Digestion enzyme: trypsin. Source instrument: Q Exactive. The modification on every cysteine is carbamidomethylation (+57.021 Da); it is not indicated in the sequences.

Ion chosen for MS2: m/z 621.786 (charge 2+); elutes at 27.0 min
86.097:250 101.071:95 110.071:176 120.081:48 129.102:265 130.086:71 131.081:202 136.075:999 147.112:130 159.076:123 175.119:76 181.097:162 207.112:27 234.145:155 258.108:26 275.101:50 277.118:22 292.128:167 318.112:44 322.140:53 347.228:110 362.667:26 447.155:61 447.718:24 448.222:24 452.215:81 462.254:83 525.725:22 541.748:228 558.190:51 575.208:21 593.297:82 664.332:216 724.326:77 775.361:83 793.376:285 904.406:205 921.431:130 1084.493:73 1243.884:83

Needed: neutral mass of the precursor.
1241.557 Da. Working: subtract the proton mass 1.00728 from the m/z, then multiply by 2.

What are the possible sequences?
- SAYQEAMDISK, 99%

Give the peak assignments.
136.075: imm Y, 793.376: y7, 129.102: y1-18, 86.097: imm L/I, 664.332: y6, 904.406: y8-17, 131.081: a2, 292.128: internal YQ, 234.145: y2, 921.431: y8, 147.112: y1, 159.076: b2, 347.228: y3, 101.071: imm Q, 462.254: y4, 775.361: y7-18, 593.297: y5, 452.215: y8-18(2+), 1084.493: y9, 130.086: y1-17, 447.155: internal EAMD, 322.140: b3, 318.112: internal AMD, 258.108: internal QE

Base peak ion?
m/z 136.075 = imm Y; the immonium ion of tyrosine.